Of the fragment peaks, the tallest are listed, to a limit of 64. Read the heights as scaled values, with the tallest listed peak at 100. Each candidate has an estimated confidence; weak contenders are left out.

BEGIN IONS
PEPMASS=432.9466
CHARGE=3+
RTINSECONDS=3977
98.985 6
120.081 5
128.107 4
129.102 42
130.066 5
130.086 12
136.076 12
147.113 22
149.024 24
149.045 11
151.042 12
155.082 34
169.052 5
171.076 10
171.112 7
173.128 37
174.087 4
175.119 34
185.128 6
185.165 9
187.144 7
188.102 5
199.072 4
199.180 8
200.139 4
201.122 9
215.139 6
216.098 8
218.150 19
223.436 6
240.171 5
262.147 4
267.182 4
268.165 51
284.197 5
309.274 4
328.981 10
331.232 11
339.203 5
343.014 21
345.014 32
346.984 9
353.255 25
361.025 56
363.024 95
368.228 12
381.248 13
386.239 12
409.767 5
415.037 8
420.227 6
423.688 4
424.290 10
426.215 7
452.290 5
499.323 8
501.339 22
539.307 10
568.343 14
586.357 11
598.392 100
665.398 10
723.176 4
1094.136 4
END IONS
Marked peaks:
ion	m/z
y1-H2O	129.102
y1-NH3	130.086
y1	147.113
y2-H2O	200.139
y2-NH3	201.122
y2	218.150
b3-H2O	267.182
b3-NH3	268.165
GLI internal	284.197
y3	331.232
b4-H2O	368.228
LPGL internal	381.248
b4	386.239
PGLIA internal	452.290
b5	499.323
y5	501.339
b6-H2O	568.343
b6	586.357
y6	598.392
Interpretation: KGVTISLPGLIAK
Confidence in the match: 99%
Other possibilities: nothing close
Modifications: none; Formula: C60H109N15O16; Calculated monoisotopic mass: 1295.8177 Da; Taxon: Priestia megaterium; Residues whose order the peaks leave open: K1-T4, G9-L10

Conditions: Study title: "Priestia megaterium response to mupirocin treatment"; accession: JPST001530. Species: Priestia megaterium NBRC 15308 = ATCC 14581. Sample conditions: strain: NBRC 15308 (ATCC 14581). The peptides result from digestion with trypsin. Spectra were acquired on Q Exactive.